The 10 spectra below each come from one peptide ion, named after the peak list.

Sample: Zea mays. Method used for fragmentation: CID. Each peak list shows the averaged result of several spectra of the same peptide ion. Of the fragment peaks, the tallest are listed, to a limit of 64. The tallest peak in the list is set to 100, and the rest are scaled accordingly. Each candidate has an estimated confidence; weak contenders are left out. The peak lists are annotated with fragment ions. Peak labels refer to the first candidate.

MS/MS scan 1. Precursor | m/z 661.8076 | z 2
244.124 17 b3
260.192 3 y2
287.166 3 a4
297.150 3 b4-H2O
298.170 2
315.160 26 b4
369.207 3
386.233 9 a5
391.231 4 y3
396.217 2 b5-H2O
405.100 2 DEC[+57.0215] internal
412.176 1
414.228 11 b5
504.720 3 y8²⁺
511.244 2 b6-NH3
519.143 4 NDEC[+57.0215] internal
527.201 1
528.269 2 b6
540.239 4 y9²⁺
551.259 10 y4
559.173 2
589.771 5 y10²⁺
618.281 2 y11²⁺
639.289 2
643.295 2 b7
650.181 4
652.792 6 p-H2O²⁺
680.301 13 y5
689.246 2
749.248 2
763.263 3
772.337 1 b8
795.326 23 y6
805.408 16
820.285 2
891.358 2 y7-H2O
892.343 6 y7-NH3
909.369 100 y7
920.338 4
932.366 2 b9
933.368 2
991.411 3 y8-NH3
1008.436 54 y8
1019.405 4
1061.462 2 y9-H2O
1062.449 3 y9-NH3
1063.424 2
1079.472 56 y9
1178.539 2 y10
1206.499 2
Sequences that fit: {"SGVAVNDEC[+57.0215]MLK": 0.99}
PTMs: carbamidomethylation on C9
Residues the ladder does not order: L11-K12

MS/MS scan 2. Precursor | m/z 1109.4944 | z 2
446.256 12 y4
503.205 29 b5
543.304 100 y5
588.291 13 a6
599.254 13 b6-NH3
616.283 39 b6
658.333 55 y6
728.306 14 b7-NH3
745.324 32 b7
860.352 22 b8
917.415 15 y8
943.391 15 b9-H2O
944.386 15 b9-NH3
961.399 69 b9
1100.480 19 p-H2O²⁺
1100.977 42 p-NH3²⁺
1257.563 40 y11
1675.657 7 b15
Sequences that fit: {"TNATDIEDTPQDC[+57.0215]VDPGEIK": 0.90}
PTMs: carbamidomethylation on C13
Residues the ladder does not order: T1-D5, P10-D12, C13-V14, G17-K20

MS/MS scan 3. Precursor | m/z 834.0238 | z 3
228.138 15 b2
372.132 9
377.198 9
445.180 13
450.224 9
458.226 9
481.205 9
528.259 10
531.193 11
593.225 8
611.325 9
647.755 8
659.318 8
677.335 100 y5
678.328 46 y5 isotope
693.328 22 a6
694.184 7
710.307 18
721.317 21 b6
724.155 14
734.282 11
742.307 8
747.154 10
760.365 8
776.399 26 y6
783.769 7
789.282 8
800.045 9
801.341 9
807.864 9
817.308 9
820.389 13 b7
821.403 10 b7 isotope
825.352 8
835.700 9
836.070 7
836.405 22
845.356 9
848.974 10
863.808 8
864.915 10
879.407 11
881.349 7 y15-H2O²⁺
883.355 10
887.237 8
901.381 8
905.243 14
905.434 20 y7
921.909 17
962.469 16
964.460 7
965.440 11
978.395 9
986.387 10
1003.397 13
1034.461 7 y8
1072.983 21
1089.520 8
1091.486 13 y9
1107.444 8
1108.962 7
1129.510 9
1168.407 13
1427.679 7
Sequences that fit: {"QVC[+57.0215]LGYVDDDEDGEEVPQNYR": 0.90}
PTMs: carbamidomethylation on C3
Residues the ladder does not order: Q1-V2, C3-Y6, D8-D12, P17-R21

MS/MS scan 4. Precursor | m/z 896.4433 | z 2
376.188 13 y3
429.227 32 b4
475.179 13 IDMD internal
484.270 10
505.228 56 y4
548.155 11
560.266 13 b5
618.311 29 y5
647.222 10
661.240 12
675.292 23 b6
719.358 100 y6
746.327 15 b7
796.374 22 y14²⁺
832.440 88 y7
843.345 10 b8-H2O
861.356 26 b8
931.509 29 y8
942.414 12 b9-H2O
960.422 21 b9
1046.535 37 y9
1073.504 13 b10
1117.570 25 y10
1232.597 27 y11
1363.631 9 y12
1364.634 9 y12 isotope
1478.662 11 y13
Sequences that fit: {"SIIDMDADVITIENSR": 0.99}
PTMs: none
Residues the ladder does not order: S1-I2, N14-R16

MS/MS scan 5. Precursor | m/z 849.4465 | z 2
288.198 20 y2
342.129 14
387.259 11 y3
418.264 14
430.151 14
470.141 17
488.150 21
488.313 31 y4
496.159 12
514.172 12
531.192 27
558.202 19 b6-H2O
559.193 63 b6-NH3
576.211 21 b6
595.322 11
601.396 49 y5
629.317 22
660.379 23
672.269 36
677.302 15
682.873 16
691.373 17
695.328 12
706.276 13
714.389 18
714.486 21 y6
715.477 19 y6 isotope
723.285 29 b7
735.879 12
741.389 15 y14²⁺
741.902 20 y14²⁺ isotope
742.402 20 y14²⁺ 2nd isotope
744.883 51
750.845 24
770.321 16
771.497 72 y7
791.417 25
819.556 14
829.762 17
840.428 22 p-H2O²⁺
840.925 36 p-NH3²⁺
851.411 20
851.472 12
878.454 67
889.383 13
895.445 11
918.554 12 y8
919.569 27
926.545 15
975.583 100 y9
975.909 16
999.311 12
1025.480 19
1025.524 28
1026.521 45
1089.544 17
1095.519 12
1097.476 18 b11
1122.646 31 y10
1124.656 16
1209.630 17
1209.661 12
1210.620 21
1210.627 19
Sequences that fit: {"SETSGNFGFGLLTVLR": 0.99}
PTMs: none
Residues the ladder does not order: S1-E2, T3-N6, L15-R16

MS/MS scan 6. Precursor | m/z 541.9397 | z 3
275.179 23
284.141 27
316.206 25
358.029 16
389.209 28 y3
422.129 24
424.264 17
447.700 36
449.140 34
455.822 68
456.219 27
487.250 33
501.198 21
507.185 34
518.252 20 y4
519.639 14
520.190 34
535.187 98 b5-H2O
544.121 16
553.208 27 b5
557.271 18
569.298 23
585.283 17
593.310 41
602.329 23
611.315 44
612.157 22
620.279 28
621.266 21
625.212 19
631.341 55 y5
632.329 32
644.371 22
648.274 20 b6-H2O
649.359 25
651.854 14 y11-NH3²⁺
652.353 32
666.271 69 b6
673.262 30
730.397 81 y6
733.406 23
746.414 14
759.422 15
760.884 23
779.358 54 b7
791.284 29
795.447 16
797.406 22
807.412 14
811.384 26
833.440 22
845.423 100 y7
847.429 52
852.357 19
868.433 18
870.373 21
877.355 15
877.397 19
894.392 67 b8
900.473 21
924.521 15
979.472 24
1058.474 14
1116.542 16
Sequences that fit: {"SGC[+57.0215]FTLIDVIEDVR": 0.99}
PTMs: carbamidomethylation on C3
Residues the ladder does not order: S1-T5, D12-R14

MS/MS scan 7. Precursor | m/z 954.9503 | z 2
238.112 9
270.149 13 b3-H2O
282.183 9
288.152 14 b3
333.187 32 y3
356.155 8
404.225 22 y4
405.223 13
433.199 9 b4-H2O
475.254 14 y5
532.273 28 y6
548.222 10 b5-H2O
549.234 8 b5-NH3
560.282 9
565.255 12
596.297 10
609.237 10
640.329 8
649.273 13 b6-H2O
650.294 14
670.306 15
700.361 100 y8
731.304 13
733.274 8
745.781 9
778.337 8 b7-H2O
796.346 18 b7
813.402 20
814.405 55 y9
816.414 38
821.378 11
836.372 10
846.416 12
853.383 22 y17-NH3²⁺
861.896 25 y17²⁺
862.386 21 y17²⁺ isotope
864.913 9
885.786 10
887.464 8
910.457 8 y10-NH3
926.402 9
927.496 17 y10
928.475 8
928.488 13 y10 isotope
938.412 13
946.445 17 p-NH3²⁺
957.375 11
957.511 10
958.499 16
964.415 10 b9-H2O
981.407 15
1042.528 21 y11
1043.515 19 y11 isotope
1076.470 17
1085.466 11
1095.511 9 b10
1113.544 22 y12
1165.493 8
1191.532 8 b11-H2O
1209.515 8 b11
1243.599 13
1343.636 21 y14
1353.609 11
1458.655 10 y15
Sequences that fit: {"SVTYN[+0.9840]TEADLNPAGAAGTR": 0.99}
PTMs: deamidation on N5
Residues the ladder does not order: S1-V2, T6-E7, P12-A13, G17-R19

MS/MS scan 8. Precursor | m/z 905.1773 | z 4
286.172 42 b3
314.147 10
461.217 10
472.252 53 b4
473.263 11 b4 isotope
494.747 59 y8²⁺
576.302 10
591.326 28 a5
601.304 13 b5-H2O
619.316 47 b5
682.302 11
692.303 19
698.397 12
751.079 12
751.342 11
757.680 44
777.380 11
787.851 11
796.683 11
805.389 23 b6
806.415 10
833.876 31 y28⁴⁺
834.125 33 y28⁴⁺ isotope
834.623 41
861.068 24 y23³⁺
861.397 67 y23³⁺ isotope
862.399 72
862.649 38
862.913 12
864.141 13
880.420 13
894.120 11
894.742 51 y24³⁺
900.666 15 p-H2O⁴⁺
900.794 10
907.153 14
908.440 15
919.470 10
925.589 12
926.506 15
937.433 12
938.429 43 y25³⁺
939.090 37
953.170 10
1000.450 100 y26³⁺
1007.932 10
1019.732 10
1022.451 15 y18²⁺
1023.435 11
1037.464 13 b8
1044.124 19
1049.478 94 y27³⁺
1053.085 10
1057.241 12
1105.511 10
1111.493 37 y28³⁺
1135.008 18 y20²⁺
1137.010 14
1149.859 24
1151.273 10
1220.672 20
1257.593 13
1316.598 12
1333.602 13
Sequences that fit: {"TAIWFWMTPQSPKPSC[+57.0215]HAVMTGDWRPSATDR": 0.90}
PTMs: carbamidomethylation on C16
Residues the ladder does not order: T1-I3, P9-S11, P12-K13, P14-D23, W24-R31

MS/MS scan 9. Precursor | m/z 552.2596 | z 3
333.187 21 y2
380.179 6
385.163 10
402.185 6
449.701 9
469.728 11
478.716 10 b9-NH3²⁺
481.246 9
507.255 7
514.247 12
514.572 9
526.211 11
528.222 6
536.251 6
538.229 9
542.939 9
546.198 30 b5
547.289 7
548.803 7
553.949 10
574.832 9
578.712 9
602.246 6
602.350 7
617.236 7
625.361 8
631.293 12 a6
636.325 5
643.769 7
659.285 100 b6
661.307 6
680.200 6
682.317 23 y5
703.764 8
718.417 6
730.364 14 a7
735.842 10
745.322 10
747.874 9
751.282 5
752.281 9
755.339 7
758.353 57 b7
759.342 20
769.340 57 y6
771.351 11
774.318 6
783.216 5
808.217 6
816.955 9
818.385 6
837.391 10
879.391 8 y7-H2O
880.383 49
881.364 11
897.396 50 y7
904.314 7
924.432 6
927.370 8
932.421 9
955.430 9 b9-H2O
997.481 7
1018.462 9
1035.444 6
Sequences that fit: {"RGGC[+57.0215]DLVQSFSDWK": 0.90}
PTMs: carbamidomethylation on C4
Residues the ladder does not order: R1-D5, F10-D12, W13-K14

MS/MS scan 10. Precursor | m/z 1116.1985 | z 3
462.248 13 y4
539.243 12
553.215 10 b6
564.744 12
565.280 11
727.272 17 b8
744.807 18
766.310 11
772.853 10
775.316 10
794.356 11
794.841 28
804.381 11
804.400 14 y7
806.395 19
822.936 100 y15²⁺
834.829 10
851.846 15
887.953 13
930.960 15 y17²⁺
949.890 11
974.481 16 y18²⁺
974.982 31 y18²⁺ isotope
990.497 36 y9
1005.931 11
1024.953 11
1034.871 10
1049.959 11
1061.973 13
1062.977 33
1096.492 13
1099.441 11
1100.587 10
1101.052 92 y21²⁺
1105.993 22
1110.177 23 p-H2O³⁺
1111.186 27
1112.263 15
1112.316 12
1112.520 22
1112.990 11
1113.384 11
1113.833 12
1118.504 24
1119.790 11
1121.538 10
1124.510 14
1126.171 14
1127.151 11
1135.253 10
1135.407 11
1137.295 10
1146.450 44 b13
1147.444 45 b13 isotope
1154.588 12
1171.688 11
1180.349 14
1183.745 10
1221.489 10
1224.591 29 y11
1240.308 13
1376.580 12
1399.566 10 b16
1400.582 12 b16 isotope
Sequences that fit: {"SGSFSSSSSSSGTPGVSSEPPLLSFSVDNIDTVK": 0.90}
PTMs: none
Residues the ladder does not order: S1-S6, S9-T13, P14-V16, S18-E19, P20-L23, S24-F25, S26-V27, D28-I30, D31-K34